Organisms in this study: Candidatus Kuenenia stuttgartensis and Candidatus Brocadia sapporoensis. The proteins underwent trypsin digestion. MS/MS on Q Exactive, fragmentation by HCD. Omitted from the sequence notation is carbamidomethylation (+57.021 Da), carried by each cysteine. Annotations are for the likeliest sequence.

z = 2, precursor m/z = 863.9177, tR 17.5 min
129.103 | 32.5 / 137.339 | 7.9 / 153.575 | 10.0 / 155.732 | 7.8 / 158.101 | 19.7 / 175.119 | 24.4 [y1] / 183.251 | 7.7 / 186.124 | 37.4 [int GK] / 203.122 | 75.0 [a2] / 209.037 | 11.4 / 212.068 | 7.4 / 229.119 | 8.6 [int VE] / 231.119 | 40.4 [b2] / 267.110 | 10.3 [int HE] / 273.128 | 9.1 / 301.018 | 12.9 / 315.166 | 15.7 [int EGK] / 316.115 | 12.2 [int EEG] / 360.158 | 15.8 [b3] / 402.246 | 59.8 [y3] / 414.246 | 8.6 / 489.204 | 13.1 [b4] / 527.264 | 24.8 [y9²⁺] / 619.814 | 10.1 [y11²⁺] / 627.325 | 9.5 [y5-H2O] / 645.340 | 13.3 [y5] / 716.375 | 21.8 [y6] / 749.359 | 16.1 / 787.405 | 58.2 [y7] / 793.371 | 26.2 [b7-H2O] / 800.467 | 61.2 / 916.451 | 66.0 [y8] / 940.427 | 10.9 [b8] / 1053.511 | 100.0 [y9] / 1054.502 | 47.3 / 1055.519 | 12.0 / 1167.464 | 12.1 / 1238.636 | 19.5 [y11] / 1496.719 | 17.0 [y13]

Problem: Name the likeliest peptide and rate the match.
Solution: MVEEGKHEAAQDNLR
How sure: very strong, 99%

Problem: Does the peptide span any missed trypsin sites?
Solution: Missed after K6; count 1.

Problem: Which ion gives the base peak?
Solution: Peak m/z 1053.511 -> y9: the last 9 residues (HEAAQDNLR), charge 1+.

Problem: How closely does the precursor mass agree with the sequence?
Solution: theoretical_mz=863.9125; error=+6.0 ppm.

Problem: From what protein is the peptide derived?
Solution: YfdX protein (KsCSTR_24880, A0A2C9CLM3, Kuenenia stuttgartiensis), residues 254 to 268; the same sequence is also encoded elsewhere (other genes: 1).